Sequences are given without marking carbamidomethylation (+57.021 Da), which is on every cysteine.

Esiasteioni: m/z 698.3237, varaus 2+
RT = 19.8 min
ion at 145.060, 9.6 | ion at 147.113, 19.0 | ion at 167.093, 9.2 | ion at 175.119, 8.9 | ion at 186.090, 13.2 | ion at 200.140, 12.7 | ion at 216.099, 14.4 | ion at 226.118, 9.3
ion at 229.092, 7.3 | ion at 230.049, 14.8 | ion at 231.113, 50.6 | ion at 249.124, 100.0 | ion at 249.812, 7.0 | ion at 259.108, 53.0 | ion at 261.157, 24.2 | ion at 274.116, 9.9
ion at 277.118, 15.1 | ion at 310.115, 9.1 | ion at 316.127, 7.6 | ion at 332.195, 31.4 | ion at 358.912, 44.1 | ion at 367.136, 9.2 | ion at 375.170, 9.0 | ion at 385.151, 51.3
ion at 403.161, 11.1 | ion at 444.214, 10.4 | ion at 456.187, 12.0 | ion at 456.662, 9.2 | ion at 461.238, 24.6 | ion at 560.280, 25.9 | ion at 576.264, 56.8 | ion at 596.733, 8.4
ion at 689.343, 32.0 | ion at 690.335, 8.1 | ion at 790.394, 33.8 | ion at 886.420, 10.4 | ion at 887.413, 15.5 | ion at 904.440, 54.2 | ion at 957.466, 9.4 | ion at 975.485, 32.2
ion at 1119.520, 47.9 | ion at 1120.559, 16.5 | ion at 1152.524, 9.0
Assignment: EFGSANTIDEANK
Reliability: near certain, 99%
Mods: none; Theoretical neutral mass: 1394.6314 Da; Error: +1.0 ppm; Explained intensity: 65%; Bonds covered: 10 of 12; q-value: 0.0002; Observed mass: 1394.633 Da; Residues whose order the peaks leave open: E1-F2, G3-S4
Explained peaks: 249.124: a2 | 576.264: y5 | 904.440: y8 | 259.108: b2-H2O | 1119.520: y11 | 790.394: y7 | 975.485: y9 | 689.343: y6 | 332.195: y3 | 461.238: y4 | 261.157: y2 | 147.113: y1 | 887.413: y8-NH3 | 277.118: b2 | 216.099: NT internal | 186.090: AN internal | 403.161: b4-H2O | 444.214: y4-NH3 | 886.420: y8-H2O | 145.060: GS internal | 957.466: y9-H2O | 316.127: b3-H2O

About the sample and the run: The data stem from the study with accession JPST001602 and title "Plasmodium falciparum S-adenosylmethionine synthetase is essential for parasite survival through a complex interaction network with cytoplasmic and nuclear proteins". Enzymatic digestion was performed using trypsin. Fragmentation was done with HCD.